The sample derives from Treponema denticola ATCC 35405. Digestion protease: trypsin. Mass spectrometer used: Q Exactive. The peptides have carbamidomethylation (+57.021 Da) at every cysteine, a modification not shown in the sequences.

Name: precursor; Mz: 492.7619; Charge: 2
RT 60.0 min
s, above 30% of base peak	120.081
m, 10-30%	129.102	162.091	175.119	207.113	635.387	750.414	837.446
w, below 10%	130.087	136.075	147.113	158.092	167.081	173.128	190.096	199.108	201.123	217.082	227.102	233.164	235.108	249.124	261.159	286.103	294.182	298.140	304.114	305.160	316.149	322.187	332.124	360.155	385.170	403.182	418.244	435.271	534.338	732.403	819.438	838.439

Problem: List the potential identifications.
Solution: FSDTVIFR [confident]

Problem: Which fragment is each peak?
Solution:
120.08: immonium F
158.09: y1-17
173.13: internal TV-28
175.12: y1
201.12: internal TV
207.11: a2
217.08: internal DT
233.16: internal IF-28
235.11: b2
261.16: internal IF
286.10: internal SDT-18
298.14: internal DTV-18
304.11: internal SDT
305.16: y2-17
316.15: internal DTV
322.19: y2
332.12: b3-18
403.18: internal SDTV
418.24: y3-17
435.27: y3
534.34: y4
635.39: y5
732.40: y6-18
750.41: y6
819.44: y7-18
837.45: y7